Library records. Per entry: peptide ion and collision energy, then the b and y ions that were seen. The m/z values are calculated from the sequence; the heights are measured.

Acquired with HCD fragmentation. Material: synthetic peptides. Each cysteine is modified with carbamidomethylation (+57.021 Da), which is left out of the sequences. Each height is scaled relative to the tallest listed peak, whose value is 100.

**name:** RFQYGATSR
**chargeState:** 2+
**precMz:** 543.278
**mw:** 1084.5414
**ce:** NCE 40
175.119  100.0 y1
363.199  7.0 y3
432.235  7.9 b3
491.257  15.9 y5
595.299  12.6 b4
652.320  17.3 b5
654.321  25.8 y6
723.357  19.9 b6
782.379  30.0 y7
824.405  13.9 b7
911.437  14.4 b8
929.448  35.2 y8

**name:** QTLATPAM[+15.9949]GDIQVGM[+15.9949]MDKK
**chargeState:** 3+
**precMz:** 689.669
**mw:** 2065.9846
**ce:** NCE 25
147.113  2.2 y1
230.114  7.1 b2
275.208  2.0 y2
343.198  1.8 b3
414.235  1.5 b4
515.282  1.6 b5
533.275  2.7 y9²⁺
619.299  1.9 y11²⁺
692.817  2.0 y12²⁺
725.332  9.2 y6
728.336  2.1 y13²⁺
776.862  100.0 y14²⁺
824.400  6.0 y7
827.386  35.7 y15²⁺
862.904  26.1 y16²⁺
887.429  2.4 b9
919.446  22.2 y17²⁺
952.459  2.8 y8
969.970  2.6 y18²⁺

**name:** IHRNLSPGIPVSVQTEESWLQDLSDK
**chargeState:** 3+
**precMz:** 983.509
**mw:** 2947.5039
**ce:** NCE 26
349.172  11.7 y3
438.246  22.6 b8²⁺
494.788  38.9 b9²⁺
543.314  20.2 b10²⁺
577.283  13.0 y5
592.849  12.1 b11²⁺
636.365  14.0 b12²⁺
705.341  12.1 y6
721.410  24.1 b6
749.928  12.8 b14²⁺
818.425  19.8 y7
929.495  10.5 b17²⁺
980.979  39.2 y17²⁺
988.569  100.0 b9
1004.505  12.8 y8
1091.537  26.3 y9
1220.579  10.8 y10
1349.622  13.6 y11
1450.670  23.5 y12
1578.728  18.1 y13

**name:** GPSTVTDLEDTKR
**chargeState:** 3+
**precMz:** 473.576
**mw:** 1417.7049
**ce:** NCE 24
155.081  27.8 b2
175.119  1.9 y1
202.634  4.2 y3²⁺
242.114  8.7 b3
260.148  1.8 y4²⁺
303.214  0.9 y2
324.669  1.6 y5²⁺
343.161  2.4 b4
381.211  12.5 y6²⁺
404.262  2.8 y3
438.725  5.4 y7²⁺
442.230  2.0 b5
489.249  44.4 y8²⁺
519.289  7.8 y4
538.783  41.2 y9²⁺
543.277  0.3 b6
589.307  35.5 y10²⁺
622.804  0.3 b12²⁺
632.823  100.0 y11²⁺
648.331  8.3 y5
658.304  2.3 b7
681.349  0.5 y12²⁺
761.415  4.4 y6
771.388  0.6 b8
876.442  4.9 y7
900.431  0.1 b9
977.490  8.1 y8
1015.458  0.3 b10
1076.558  1.4 y9

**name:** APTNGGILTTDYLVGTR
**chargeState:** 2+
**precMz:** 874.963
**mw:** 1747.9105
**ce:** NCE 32
169.097  22.1 b2
175.119  13.0 y1
270.145  8.1 b3
276.167  2.3 y2
333.188  20.7 y3
384.188  7.5 b4
432.257  9.9 y4
441.209  4.2 b5
498.231  6.7 b6
545.341  7.5 y5
611.315  6.4 b7
708.404  46.0 y6
823.431  11.4 y7
839.444  9.9 y16²⁺
924.479  31.9 y8
1025.526  70.3 y9
1138.610  100.0 y10
1251.694  18.4 y11
1308.716  25.0 y12
1365.737  36.1 y13
1479.780  21.8 y14
1580.828  23.2 y15

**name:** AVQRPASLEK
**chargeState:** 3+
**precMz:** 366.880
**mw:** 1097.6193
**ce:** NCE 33
147.113  100.0 y1
171.113  32.1 b2
276.155  32.2 y2
276.666  1.5 b5²⁺
322.684  6.8 y6²⁺
389.239  9.2 y3
400.735  14.8 y7²⁺
455.272  4.3 b4
464.764  83.3 y8²⁺
476.271  12.7 y4
514.298  18.5 y9²⁺
547.309  6.2 y5
552.325  3.1 b5
623.362  5.1 b6
644.361  24.3 y6
710.394  2.8 b7
823.478  1.1 b8
928.521  1.5 y8

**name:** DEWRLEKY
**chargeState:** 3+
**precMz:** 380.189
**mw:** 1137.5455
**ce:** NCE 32
182.081  100.0 y1
245.077  20.4 b2
310.176  33.8 y2
354.706  59.2 y5²⁺
447.745  59.4 y6²⁺
512.267  5.7 y7²⁺
552.303  5.1 y4
708.404  12.1 y5

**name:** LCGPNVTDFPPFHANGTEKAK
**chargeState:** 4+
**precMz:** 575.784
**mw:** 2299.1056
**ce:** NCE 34
147.113  18.1 y1
218.150  8.9 y2
274.122  10.1 b2
331.143  3.4 b3
346.245  4.0 y3
368.193  5.7 y10³⁺
432.895  7.9 y12³⁺
475.287  2.0 y4
478.251  7.1 y9²⁺
542.239  32.0 b5
551.786  5.1 y10²⁺
600.312  30.2 y11²⁺
633.357  4.4 y6
641.308  16.1 b6
648.838  100.0 y12²⁺
722.373  16.8 y13²⁺
742.355  2.6 b7
747.400  6.7 y7
779.886  7.3 y14²⁺
818.437  8.7 y8
830.410  10.1 y15²⁺
857.382  9.1 b8
955.496  6.9 y9
1102.564  4.0 y10
1199.617  11.1 y11
1296.670  3.2 y12